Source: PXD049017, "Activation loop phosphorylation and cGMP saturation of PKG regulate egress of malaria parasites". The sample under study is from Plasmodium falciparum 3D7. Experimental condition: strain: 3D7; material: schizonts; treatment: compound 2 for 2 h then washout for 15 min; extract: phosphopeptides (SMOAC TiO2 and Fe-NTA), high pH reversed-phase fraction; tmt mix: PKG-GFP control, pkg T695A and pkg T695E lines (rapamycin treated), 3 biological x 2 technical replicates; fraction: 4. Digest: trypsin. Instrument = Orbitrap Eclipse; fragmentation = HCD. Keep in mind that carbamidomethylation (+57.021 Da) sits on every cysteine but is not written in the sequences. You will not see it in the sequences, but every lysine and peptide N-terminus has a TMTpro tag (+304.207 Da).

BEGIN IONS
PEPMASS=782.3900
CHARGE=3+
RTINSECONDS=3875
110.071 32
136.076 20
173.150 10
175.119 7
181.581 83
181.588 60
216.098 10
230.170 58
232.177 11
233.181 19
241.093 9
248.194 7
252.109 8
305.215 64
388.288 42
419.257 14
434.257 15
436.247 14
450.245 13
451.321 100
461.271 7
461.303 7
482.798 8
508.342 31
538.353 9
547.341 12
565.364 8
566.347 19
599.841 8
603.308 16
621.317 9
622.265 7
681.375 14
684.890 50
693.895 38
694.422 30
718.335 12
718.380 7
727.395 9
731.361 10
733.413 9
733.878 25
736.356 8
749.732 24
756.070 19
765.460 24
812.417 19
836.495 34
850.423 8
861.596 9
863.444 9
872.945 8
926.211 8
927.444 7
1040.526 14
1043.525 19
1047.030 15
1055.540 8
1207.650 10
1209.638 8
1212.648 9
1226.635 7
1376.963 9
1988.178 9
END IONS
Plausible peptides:
1. NS(ph)DDGKIDMDDK (confident)
Formula: C76[13C]21H161N18[15N]6O37PS | Precursor mass error: +1.8 ppm | Intensity explained: 26% | Bonds covered: 7 of 11 | Residues whose order the peaks leave open: S2-K6
Fragment assignments: y_1 at 451.321 | y_2 at 566.347 | y_3 at 681.375 | y_4 at 812.417 | y_5 at 927.444 | y_6 at 1040.526 | b_1 at 419.257 | b_3-98 at 603.308 | b_4-98 at 718.335 | b_6-98 at 1207.650 | p-98^3+ at 749.732 | tag ion at 305.215